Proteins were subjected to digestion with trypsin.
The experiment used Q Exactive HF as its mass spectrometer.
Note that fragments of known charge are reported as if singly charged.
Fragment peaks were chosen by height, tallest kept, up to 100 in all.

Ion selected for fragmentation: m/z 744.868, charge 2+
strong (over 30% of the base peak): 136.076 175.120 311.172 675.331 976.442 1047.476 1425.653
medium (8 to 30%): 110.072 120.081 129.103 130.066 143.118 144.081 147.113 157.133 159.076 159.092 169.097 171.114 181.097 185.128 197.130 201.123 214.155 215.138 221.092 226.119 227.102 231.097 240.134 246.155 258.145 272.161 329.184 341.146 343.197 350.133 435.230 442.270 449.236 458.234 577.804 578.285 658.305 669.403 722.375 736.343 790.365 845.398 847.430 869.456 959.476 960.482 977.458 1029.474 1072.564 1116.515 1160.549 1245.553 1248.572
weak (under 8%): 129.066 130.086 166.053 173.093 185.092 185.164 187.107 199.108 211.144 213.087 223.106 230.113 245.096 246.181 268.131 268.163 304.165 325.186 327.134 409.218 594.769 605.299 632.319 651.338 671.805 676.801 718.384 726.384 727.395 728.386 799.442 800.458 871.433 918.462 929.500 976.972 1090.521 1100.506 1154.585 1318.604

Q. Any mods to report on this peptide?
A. No, nothing to report.

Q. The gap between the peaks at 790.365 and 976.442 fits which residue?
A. That is a gap of 186.077, so it matches tryptophan (W) (residue mass 186.079).

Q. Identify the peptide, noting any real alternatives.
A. AVSAIAWDPENSTK
Match confidence: almost certain

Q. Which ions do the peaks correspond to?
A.
y1-H2O	129.103
y1-NH3	130.086
a2	143.118
y1	147.113
Imm-W	159.092
b2	171.114
b3-H2O	240.134
b3	258.145
int. SAI	272.161
b4-H2O	311.172
b4	329.184
int. PEN	341.146
int. SAIA	343.197
b5	442.270
y4	449.236
y5	578.285
y6-NH3	658.305
y6	675.331
y7	790.365
y8	976.442
y9-H2O	1029.474
y9	1047.476
y10	1160.549